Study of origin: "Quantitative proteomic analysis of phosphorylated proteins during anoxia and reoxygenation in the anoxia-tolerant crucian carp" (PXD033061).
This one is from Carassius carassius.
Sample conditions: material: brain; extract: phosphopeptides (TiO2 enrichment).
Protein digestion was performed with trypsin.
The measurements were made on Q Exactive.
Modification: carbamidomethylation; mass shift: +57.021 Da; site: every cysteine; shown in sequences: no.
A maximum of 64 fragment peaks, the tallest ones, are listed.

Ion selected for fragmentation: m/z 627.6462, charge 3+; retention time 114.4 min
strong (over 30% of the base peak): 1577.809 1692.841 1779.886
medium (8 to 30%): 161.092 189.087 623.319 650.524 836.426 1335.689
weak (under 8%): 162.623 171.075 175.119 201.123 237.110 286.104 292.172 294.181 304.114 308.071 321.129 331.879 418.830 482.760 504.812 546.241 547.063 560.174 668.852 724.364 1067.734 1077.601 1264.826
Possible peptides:
* TSDLEEELKNVTNNFK | high, 99%
PTMs: none | Molecular formula: C80H129N21O31 | Theoretical neutral mass: 1879.9163 Da | Precursor mass error: +0.2 ppm | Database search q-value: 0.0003 | Neutral mass: 1879.917 Da
Labelled peaks: y14 1692.84, y15 1779.89, y13 1577.81, y7 836.43, a2 161.09, y5 623.32, b2 189.09, y11 1335.69, y9 1077.60, b3 304.11, y12-NH3^2 724.36, int(VT) 201.12, b3-H2O 286.10, y8^2 482.76, b5 546.24, y2 294.18, b2-H2O 171.08